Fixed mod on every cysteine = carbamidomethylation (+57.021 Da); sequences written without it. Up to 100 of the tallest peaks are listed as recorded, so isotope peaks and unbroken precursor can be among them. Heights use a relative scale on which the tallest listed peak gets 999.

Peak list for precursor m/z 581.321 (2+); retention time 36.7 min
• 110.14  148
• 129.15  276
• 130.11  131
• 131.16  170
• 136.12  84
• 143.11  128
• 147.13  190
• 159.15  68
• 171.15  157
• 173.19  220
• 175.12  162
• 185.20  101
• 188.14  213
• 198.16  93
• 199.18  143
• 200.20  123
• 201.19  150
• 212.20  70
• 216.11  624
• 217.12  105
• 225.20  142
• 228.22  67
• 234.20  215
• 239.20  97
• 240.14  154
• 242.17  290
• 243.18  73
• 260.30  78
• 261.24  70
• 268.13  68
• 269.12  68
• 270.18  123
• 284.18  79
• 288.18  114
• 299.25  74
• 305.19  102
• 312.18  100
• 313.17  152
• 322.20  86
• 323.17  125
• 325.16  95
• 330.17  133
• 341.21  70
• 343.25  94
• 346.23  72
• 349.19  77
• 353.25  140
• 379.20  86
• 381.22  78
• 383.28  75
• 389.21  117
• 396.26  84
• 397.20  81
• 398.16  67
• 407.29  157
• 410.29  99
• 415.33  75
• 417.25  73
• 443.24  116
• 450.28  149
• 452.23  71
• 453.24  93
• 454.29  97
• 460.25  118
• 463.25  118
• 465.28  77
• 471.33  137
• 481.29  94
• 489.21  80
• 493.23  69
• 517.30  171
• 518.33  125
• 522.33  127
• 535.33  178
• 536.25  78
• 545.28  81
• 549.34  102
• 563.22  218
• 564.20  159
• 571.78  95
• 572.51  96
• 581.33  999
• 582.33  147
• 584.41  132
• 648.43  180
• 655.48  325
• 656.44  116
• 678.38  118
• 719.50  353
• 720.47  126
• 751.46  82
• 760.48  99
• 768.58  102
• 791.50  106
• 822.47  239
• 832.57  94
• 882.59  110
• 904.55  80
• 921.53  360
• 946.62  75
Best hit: NTNIAIQM[+15.9949]IK
Assignment confidence: 0.99
Alternatives: none found
Calculated mass: 1160.6223 Da
Intensity explained: 28%
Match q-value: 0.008
Organism: Trypanosoma brucei
Neutral mass: 1160.627 Da
Order not fixed by the main ion series: N1-T2
Fragment annotation: {"147.13": "y1", "260.30": "y2", "407.29": "y3", "535.33": "y4", "648.43": "y5", "719.50": "y6", "832.57": "y7", "946.62": "y8", "216.11": "b2", "330.17": "b3", "443.24": "b4", "129.15": "y1-18", "242.17": "y2-18", "517.30": "y4-18", "198.16": "b2-18", "199.18": "b2-17", "312.18": "b3-18", "313.17": "b3-17", "188.14": "a2", "572.51": "precursor-18^2+", "536.25": "y4 isotope", "720.47": "y6 isotope"}

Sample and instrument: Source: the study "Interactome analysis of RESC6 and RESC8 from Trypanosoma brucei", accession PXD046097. The origin of the sample is Trypanosoma brucei. The study asks how the organizer protein RESC14 shapes protein interactions within the RNA editing substrate binding complex in Trypanosoma brucei mitochondria. RESC6 and RESC8 were TurboID-tagged in a RESC14 RNAi background, biotinylated mitochondrial proteins were pulled down with streptavidin, and the parental 29-13 cells served as the negative control. Conditions of this sample: strain: procyclic form 29-13; material: mitochondrial extract; extract: streptavidin pulldown of biotinylated proteins; genotype: RESC8-TurboID, RESC14 RNAi. The digest was prepared with trypsin. Measured on Orbitrap Fusion Lumos (HCD). Fragments were measured at unit resolution, so match them within 0.5 m/z.